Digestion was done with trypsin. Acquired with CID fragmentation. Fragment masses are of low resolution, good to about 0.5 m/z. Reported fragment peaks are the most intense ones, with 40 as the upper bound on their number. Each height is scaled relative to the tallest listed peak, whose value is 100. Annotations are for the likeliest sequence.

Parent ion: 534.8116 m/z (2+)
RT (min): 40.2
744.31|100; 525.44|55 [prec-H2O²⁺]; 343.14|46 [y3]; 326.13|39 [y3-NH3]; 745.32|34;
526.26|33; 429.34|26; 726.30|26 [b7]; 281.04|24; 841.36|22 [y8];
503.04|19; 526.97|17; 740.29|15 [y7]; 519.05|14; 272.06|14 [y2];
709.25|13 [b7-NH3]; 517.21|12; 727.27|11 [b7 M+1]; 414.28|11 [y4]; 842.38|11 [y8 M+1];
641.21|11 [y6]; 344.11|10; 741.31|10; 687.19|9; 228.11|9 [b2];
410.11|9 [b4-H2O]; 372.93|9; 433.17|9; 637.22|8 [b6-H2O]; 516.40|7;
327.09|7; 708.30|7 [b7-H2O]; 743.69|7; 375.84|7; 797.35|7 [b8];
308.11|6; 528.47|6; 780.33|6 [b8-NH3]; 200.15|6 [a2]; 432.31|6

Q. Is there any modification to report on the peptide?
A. No, none.

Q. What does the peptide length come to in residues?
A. Number of residues: 10.

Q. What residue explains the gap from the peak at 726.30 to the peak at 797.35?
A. Here the gap is 71.05, a match for alanine (A) with its residue mass of 71.04.

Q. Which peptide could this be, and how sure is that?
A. NLTVNIAAPR
How sure: 99%
Next best: none found

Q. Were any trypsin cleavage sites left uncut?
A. No.

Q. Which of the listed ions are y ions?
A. y2, y3, y4, y6, y7 and y8.

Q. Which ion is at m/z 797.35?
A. Peak at m/z 797.35, assigned b8: the first 8 residues (NLTVNIAA), charge 1+.